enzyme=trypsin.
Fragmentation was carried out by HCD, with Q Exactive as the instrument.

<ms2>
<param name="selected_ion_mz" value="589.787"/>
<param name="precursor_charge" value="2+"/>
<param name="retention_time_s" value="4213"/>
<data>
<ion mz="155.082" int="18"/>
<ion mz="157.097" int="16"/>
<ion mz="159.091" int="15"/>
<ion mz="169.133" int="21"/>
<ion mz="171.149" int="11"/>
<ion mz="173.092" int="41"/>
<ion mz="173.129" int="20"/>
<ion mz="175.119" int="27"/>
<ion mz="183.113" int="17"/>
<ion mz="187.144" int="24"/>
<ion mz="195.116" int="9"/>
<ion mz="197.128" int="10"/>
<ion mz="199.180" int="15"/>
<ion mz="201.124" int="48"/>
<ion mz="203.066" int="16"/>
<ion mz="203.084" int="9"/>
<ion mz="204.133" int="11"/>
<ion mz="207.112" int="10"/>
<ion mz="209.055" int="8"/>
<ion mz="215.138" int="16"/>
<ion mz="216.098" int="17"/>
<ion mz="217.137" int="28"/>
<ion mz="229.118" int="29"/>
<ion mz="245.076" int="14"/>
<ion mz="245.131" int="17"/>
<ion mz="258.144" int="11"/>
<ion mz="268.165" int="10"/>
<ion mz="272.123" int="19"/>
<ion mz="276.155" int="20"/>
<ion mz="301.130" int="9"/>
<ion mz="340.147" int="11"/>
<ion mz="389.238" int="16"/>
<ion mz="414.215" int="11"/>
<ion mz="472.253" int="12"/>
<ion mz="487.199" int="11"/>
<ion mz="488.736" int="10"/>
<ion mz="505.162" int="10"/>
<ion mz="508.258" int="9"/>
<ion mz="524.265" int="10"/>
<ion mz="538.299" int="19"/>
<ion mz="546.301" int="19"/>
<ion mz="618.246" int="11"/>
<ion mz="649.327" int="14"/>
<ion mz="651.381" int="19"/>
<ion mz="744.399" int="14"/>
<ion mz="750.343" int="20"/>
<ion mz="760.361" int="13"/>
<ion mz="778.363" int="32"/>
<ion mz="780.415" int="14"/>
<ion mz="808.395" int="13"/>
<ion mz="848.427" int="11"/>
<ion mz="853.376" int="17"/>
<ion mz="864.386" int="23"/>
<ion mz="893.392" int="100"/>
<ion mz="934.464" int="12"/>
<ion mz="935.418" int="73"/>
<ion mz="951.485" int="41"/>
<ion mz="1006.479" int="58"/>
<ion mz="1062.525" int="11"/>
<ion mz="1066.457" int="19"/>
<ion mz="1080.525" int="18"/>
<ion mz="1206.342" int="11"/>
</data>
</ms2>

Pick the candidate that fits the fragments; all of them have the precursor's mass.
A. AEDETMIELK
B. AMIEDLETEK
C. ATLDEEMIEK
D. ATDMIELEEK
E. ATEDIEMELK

Answer: C

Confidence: 99%
Assignments:
y2 276.16
y3 389.24
y5 649.33
y6 778.36
y7 893.39
y8 1006.48
b2 173.09
y2-H2O 258.14
y6-H2O 760.36
b2-H2O 155.08
b3-H2O 268.17
internal DEEM 505.16